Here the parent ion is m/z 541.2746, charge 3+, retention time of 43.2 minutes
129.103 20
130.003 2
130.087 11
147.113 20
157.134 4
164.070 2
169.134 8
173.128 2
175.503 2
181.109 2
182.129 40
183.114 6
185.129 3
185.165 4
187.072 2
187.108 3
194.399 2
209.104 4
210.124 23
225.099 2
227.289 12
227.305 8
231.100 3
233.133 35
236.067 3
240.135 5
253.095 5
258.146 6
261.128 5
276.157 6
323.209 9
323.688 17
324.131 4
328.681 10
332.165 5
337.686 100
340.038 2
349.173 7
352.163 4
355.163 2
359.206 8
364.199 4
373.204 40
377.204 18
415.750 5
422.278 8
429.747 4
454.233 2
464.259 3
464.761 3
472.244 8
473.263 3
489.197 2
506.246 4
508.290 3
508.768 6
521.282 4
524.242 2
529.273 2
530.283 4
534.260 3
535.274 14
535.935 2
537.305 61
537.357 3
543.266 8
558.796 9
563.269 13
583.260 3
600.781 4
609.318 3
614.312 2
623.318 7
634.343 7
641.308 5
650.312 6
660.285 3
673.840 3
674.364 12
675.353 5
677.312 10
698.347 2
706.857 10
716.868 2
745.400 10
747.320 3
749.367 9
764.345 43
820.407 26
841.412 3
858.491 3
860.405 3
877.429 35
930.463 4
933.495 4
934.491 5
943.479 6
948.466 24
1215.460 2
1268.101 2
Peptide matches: unassigned

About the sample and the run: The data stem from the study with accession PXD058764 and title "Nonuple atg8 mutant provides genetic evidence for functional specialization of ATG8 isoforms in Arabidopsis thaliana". Sample organism: Arabidopsis thaliana. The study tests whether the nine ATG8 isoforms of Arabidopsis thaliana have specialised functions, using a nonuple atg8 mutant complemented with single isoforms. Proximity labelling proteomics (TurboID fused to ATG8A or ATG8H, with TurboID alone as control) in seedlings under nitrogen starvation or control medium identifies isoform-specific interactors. Recorded for this sample: strain: Col-0; material: seedlings, 7-day-old; extract: streptavidin pull-down of biotinylated proteins, on-bead trypsin digest. Protein cleavage by trypsin. Precursors were fragmented using HCD; instrument: Orbitrap Exploris 480.